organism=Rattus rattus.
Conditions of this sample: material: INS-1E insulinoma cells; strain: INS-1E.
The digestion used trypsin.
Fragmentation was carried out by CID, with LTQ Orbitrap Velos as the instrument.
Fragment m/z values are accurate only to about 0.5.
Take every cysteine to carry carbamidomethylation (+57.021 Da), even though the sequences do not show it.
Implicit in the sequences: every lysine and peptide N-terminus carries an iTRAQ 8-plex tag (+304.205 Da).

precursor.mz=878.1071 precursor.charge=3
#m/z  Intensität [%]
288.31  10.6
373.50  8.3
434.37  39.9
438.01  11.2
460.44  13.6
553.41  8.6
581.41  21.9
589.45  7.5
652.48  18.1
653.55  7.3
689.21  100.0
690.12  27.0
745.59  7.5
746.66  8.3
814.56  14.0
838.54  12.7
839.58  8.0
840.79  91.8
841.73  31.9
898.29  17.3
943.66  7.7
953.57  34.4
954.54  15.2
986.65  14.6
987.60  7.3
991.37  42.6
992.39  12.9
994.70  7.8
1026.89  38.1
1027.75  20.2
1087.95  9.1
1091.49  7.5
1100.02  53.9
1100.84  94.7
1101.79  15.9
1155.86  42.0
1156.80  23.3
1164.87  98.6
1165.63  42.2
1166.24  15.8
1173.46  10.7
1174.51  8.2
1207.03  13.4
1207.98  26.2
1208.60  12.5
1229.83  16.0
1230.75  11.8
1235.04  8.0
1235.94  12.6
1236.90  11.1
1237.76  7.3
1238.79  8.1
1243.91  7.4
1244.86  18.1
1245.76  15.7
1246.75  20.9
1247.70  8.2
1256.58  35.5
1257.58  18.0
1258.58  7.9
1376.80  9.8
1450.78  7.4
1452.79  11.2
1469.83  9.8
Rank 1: EFAGEDTSDLFLEERETALR
Estimated probability: 99%
Competing matches: -
Modifications: only the fixed ones
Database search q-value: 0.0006
Order not shown by the fragments: G4-E5, T7-S8, L10-E13, T17-A18
Assignments:
- 689.21: y_11++
- 840.79: y_14++
- 1100.02: y_19++
- 991.37: y_17++
- 434.37: b_1+
- 1026.89: y_18++
- 1256.58: b_9+
- 953.57: b_6+
- 581.41: b_2+
- 1246.75: y_10-NH3+
- 652.48: b_3+
- 1257.58: b_9+ M+1
- 898.29: y_15++
- 1229.83: b_19++
- 954.54: b_6+ M+1
- 986.65: y_8-NH3+
- 460.44: y_4+
- 838.54: b_5+
- 438.01: y_7++
- 1173.46: b_18++
- 288.31: y_2+
- 1376.80: y_11+
- 553.41: a_2+
- 373.50: y_6++
- 746.66: y_12++
- 1247.70: y_10-NH3+ M+1
- 839.58: b_5+ M+1
- 589.45: y_5+
- 745.59: y_6+
- 653.55: b_3+ M+1
- 987.60: y_8-NH3+ M+1